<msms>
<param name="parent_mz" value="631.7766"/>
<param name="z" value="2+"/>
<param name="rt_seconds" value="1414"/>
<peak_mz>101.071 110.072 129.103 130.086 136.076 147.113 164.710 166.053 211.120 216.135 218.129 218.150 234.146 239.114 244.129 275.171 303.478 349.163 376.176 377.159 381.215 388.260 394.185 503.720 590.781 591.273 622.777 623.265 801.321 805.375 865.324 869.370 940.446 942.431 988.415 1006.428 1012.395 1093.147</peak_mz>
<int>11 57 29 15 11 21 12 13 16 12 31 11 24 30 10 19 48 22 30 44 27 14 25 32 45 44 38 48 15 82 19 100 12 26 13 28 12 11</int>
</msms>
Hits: {"QQHPEM(+15.99)DFSK": "99%"}
Modifications: oxidation on M6 | Chemical formula: C53H79N15O19S | Mass error: -0.9 ppm | Share of listed intensity explained: 68% | Backbone bonds with an ion: 5 of 9 | Measured neutral mass: 1261.539 Da | Order taken from the database: P4-D7
Annotated peaks: y7 at 869.370; y7-CH4SO at 805.375; immonium H at 110.072; p-NH3 2+ at 623.265; b3-NH3 at 377.159; p-H2O 2+ at 622.777; y8 2+ at 503.720; b3-H2O at 376.176; b2-H2O at 239.114; y1-H2O at 129.103; y8 at 1006.428; y3 at 381.215; y8-CH4SO at 942.431; b3 at 394.185; y2 at 234.146; y1 at 147.113; b7-NH3 at 865.324; y1-NH3 at 130.086; y8-H2O at 988.415; y2-H2O at 216.135; b8-NH3 at 1012.395; a1 at 101.071

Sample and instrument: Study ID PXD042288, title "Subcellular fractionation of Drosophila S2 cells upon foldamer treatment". The sample comes from Drosophila melanogaster. Experimental condition: material: cultured cells; medium: Schneider's Drosophila medium; time: 48 h. Peptides were produced with trypsin as the protease. Recorded with HCD fragmentation (instrument: Q Exactive HF).